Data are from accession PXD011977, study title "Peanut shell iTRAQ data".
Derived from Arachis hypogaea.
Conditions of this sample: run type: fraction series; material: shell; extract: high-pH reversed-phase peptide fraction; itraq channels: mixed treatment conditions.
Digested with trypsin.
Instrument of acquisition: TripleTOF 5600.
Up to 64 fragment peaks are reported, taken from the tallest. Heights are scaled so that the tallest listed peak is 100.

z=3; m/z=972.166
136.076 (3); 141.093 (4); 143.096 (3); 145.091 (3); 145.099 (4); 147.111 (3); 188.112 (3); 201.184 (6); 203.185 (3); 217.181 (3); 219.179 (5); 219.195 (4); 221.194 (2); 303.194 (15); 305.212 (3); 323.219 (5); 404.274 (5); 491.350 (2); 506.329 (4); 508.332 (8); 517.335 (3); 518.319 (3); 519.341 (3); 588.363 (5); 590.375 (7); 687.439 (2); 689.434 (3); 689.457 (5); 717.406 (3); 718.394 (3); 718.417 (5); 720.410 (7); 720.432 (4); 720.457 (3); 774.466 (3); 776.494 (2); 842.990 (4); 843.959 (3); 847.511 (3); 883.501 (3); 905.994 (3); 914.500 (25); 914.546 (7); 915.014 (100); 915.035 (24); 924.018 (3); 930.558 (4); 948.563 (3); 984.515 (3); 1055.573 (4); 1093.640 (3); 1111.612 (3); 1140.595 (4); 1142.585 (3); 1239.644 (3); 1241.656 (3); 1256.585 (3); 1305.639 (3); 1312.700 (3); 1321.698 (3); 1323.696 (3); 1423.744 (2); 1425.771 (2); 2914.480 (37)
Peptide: (+304.21)-VNAQAGAYEYSVEYDQTNK(+304.21)R (0.60); alternatively another sequence or form (0.40)
Measured neutral mass: 2913.476 Da
Labelled peaks:
ion	m/z
imm(Y)	136.076
cleaved tag	305.212
b1	404.274
b2	518.319
b4	717.406
p	2914.480